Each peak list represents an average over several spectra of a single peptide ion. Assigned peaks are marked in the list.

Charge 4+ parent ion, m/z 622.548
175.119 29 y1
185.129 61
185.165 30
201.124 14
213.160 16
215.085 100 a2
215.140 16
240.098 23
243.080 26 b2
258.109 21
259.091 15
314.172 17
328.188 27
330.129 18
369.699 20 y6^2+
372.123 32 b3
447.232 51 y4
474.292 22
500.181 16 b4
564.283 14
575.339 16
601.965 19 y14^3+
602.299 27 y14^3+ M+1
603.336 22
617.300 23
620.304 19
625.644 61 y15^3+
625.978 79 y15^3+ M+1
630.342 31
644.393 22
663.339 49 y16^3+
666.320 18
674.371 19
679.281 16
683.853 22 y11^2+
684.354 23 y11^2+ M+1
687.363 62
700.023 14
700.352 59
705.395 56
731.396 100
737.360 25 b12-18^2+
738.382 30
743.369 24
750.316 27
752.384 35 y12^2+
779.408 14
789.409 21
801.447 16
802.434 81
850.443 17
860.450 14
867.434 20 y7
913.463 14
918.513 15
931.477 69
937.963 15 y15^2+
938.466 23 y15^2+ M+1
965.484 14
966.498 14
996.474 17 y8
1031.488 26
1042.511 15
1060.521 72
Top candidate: C(+39.99)VEQLANWHKELEEYKNASR
How sure: 99%
Other possibilities: nothing close
Calculated monoisotopic mass: 2486.1649 Da
Cleavages seen: 12 of 19

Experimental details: organism=Escherichia coli. Fragmentation technique: HCD.